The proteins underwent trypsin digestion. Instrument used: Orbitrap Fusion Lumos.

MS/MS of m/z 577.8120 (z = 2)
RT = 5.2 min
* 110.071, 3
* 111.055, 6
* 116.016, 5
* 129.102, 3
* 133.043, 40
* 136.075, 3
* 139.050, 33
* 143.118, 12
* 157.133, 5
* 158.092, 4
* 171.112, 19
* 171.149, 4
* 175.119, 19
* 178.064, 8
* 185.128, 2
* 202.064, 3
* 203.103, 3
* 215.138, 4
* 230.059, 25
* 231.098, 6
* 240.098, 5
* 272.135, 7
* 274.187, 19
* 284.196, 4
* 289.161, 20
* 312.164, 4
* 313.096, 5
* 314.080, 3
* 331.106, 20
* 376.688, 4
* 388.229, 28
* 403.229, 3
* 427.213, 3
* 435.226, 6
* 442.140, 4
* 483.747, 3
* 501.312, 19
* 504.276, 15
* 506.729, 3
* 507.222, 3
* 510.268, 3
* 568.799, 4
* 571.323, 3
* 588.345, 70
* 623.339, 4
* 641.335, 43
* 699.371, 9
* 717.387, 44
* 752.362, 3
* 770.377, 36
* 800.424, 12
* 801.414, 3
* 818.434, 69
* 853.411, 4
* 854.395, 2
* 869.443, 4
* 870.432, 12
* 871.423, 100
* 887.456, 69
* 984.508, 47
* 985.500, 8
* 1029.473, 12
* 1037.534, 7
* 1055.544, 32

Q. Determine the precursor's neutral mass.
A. By the relation M = (m/z − 1.00728) × 2, M is 1153.609 Da.

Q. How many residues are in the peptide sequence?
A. It has 10 residues.

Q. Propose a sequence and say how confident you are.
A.
1) VAITEHTEVR 99%

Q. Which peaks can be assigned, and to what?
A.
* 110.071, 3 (imm. H)
* 111.055, 6 (unknown)
* 116.016, 5 (unknown)
* 129.102, 3 (unknown)
* 133.043, 40 (unknown)
* 136.075, 3 (unknown)
* 139.050, 33 (unknown)
* 143.118, 12 (a2)
* 157.133, 5 (unknown)
* 158.092, 4 (y1-NH3)
* 171.112, 19 (b2)
* 171.149, 4 (unknown)
* 175.119, 19 (y1)
* 178.064, 8 (unknown)
* 185.128, 2 (unknown)
* 202.064, 3 (unknown)
* 203.103, 3 (unknown)
* 215.138, 4 (unknown)
* 230.059, 25 (unknown)
* 231.098, 6 (unknown)
* 240.098, 5 (unknown)
* 272.135, 7 (unknown)
* 274.187, 19 (y2)
* 284.196, 4 (b3)
* 289.161, 20 (unknown)
* 312.164, 4 (y5-H2O++)
* 313.096, 5 (unknown)
* 314.080, 3 (unknown)
* 331.106, 20 (unknown)
* 376.688, 4 (y6-H2O++)
* 388.229, 28 (unknown)
* 403.229, 3 (y3)
* 427.213, 3 (y7-H2O++)
* 435.226, 6 (unknown)
* 442.140, 4 (unknown)
* 483.747, 3 (unknown)
* 501.312, 19 (unknown)
* 504.276, 15 (y4)
* 506.729, 3 (unknown)
* 507.222, 3 (unknown)
* 510.268, 3 (unknown)
* 568.799, 4 (p-H2O++)
* 571.323, 3 (unknown)
* 588.345, 70 (unknown)
* 623.339, 4 (unknown)
* 641.335, 43 (y5)
* 699.371, 9 (unknown)
* 717.387, 44 (unknown)
* 752.362, 3 (y6-H2O)
* 770.377, 36 (y6)
* 800.424, 12 (unknown)
* 801.414, 3 (unknown)
* 818.434, 69 (unknown)
* 853.411, 4 (y7-H2O)
* 854.395, 2 (y7-NH3)
* 869.443, 4 (unknown)
* 870.432, 12 (unknown)
* 871.423, 100 (y7)
* 887.456, 69 (unknown)
* 984.508, 47 (y8)
* 985.500, 8 (unknown)
* 1029.473, 12 (unknown)
* 1037.534, 7 (y9-H2O)
* 1055.544, 32 (y9)

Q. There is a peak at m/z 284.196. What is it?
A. The peak at m/z 284.196 comes from b3, that is, the first 3 residues (VAI), charge 1+.

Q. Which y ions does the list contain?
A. y1, y2, y3, y4, y5, y6, y7, y8 and y9.